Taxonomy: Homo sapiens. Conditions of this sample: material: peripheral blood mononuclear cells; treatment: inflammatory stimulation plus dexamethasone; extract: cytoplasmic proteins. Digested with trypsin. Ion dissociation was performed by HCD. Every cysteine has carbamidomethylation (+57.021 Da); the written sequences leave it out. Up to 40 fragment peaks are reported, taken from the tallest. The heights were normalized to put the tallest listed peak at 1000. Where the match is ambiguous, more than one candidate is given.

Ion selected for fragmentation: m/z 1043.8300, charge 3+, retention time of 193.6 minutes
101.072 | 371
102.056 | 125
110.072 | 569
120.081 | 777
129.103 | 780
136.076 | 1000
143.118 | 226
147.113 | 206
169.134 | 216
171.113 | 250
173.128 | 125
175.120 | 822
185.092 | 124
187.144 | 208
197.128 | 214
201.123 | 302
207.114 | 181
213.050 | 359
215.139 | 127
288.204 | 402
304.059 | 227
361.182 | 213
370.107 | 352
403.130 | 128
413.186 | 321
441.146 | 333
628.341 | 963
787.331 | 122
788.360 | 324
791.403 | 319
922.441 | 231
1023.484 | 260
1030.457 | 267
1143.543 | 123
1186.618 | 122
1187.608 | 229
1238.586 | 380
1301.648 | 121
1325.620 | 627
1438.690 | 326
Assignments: 175.120: y1 +R; 361.182: y3 +AD; 628.341: y6 +PGI; 791.403: y7 +Y; 922.441: y8 +M; 1023.484: y9 +T; 1238.586: y12 +GGT; 1325.620: y13 +S; 1438.690: y14 +L; 788.360: b13-NH3 2+; 143.118: int GI-CO; 171.113: int GI; 173.128: int LS-CO; 201.123: int LS; 136.076: immonium Y
Sequences that fit:
  CDIDIRKDLYAN[+0.9840]NVLSGGTTMYPGIADR 0.45
  CDIDIRKDLYANN[+0.9840]VLSGGTTMYPGIADR 0.30
  CDIDIRKDLYANNVLSGGTTMYPGIADR selected as M+1 0.10
Measured neutral mass: 3128.468 Da